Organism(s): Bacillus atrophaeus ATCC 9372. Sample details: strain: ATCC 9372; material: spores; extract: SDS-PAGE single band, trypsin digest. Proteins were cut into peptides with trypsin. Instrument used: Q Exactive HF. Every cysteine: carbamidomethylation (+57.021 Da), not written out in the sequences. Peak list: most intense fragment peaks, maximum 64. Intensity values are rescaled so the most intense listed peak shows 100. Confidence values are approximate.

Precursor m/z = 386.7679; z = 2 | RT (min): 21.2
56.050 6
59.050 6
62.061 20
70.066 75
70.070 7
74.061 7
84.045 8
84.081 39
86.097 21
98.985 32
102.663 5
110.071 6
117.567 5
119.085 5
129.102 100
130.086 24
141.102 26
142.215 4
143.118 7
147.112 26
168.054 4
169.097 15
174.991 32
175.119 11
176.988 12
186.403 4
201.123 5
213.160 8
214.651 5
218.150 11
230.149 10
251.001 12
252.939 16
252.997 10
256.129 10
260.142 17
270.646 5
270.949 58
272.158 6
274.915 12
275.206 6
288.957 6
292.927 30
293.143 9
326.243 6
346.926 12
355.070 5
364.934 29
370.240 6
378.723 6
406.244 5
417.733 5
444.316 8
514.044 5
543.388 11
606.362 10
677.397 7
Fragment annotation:
147.112 → y1 +K
218.150 → y2 +A
444.316 → y4 +LL
543.388 → y5 +V
230.149 → b2 +TK
129.102 → y1-H2O
130.086 → y1-NH3
201.123 → y2-NH3
74.061 → a1
84.081 → imm. K-NH3
86.097 → imm. L/I
Candidate peptides:
- TKVLLAK: 0.90
Modified residues: none; Molecular formula: C36H69N9O9; Error: -0.7 ppm; Matched intensity: 31%; Cleavages seen: 4 of 6; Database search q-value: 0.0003; Protein's organism: Bacillus atrophaeus; Observed mass: 771.521 Da